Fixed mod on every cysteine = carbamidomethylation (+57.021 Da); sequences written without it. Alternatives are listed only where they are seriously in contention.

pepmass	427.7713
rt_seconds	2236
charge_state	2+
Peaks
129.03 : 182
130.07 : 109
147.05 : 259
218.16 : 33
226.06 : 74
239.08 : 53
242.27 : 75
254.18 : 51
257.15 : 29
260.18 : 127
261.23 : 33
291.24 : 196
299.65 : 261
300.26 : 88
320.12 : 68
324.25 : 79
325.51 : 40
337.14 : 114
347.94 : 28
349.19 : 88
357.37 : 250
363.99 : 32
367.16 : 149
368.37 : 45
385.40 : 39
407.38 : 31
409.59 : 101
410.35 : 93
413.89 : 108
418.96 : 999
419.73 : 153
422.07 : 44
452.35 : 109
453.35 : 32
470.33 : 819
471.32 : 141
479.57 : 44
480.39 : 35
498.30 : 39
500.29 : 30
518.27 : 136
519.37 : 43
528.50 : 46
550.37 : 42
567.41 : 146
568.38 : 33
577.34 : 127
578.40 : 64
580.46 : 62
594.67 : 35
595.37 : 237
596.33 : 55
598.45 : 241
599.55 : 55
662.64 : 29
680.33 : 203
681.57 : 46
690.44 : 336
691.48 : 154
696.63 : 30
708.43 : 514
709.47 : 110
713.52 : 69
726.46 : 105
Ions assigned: -
Match: none found
Precursor neutral mass: 853.528 Da

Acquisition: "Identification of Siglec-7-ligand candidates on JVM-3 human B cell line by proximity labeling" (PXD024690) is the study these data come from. Source species: Homo sapiens. The sample: strain: JVM-3; material: cells; treatment: Siglec-7(R124A)-Fc binding-deficient control bait; extract: streptavidin pull-down of proximity-biotinylated proteins. Protease: trypsin. How were the spectra acquired? On LTQ Orbitrap Elite, using CID. MS2 resolution: low (0.5 m/z tolerance).